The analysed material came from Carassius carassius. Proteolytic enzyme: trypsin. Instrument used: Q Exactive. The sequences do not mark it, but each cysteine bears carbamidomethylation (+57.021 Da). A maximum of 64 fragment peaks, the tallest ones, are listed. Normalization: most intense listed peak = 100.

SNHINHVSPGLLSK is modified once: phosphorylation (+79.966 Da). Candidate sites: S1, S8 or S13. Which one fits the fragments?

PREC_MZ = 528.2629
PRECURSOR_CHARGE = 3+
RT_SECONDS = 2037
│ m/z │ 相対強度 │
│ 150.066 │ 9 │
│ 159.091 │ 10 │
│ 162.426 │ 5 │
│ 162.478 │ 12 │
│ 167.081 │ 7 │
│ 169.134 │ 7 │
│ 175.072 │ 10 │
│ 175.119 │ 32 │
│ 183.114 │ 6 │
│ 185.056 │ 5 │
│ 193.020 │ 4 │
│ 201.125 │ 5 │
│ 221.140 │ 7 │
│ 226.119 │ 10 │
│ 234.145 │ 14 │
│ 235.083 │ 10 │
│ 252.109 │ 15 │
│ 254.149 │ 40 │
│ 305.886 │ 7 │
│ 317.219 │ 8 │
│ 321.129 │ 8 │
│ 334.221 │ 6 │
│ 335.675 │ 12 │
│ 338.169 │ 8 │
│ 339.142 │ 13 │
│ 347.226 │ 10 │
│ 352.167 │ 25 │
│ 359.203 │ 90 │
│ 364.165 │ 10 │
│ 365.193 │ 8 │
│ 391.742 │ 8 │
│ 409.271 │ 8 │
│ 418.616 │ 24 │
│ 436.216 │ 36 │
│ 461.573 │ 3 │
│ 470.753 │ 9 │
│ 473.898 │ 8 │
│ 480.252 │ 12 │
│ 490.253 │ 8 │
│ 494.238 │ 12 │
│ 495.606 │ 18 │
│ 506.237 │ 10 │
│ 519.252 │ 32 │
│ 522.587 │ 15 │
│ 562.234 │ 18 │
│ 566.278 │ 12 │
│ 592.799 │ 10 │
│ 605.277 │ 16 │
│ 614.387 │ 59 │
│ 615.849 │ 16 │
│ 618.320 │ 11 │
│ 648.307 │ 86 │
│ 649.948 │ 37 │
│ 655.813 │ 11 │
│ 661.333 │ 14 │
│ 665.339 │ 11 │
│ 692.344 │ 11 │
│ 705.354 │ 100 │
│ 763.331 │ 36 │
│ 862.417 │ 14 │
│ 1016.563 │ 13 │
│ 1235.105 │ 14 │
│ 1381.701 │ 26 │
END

The site that agrees with y2 at 234.145, b10++ at 562.234 and y6 at 614.387 is S8 and not S13. It is S8, and not S1, that fits b3 at 339.142, b6++ at 352.167 and y12 at 1381.701. SNHINHVS(ph)PGLLSK, modified at S8.

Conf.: 99%
Labelled peaks:
y6	614.387
b8-H3PO4++	436.216
y12	1381.701
b6++	352.167
precursor-H3PO4+++	495.606
b10++	562.234
precursor-NH3+++	522.587
y2	234.145
b3	339.142
y3	347.226
b3-H2O	321.129
internal-NHI	365.193
y8-H3PO4++	391.742
b2-NH3	185.056